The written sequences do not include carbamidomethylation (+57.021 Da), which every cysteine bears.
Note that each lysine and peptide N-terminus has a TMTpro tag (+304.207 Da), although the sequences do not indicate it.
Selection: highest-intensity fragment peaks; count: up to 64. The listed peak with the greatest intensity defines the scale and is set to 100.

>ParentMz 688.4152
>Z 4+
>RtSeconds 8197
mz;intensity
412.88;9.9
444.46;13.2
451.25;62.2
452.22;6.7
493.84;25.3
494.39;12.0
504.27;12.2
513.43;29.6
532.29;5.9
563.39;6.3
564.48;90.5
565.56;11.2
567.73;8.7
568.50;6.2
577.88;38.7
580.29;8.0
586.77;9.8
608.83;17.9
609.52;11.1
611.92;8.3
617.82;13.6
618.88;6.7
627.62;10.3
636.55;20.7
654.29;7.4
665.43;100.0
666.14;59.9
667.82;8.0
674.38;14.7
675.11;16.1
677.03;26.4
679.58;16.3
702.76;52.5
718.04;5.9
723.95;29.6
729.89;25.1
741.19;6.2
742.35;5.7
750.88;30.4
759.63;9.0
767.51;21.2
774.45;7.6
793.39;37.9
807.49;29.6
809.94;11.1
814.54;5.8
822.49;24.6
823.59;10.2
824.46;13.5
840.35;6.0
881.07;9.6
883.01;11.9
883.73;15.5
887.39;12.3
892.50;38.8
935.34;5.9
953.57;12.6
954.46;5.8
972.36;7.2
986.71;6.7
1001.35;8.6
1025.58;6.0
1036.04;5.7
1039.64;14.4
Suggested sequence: LNGQGLVFTLPLTDQVSVIK
Conf.: 99%
Molecular formula: C114[13C]14H214N26[15N]4O35 | Monoisotopic mass: 2749.6239 Da | Source protein: Splicing factor 3A subunit 1 (Sf3a1, Q8K4Z5) | Protein's organism: Mus musculus | Stretches of unproven order: L1-N2, G3-G5, L6-V7, T9-L10, P11-V16, S17-V18
Peak assignments: y(1) at 451.25 | y(2) at 564.48 | y(10)^2+ at 702.76 | y(12)^2+ at 809.94 | y(13)^2+ at 883.01 | b(2) at 532.29 | b(5) at 774.45 | b(7) at 986.71 | b(10)^2+ at 674.38 | b(16)^2+ at 1001.35 | b(10)-H2O^2+ at 665.43 | b(6) or b(14)^2+ at 887.39 | y(1) isotope at 452.22 | y(2) isotope at 565.56

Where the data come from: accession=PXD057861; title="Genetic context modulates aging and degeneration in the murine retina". The sample was obtained from Mus musculus. Proteomics part of a multi-omics study of retinal aging across nine genetically diverse mouse strains (C57BL/6J, 129S1/SvImJ, NZO/HlLtJ, WSB/EiJ, CAST/EiJ, PWK/PhJ, NOD/ShiLtJ, A/J, BALB/cJ) at 4, 12 and 18+ months in both sexes. Retinal samples were randomized into TMTpro 16-plex multiplexes with a pooled carrier channel, so each run mixes strains and ages. Experimental condition: material: retina; mixed conditions: nine mouse strains at 4, 12 and 18 months, both sexes, plus pooled carrier channel. The proteins were cleaved with trypsin. Setup: Orbitrap Eclipse, CID. Expect fragment mass errors of up to 0.5 m/z.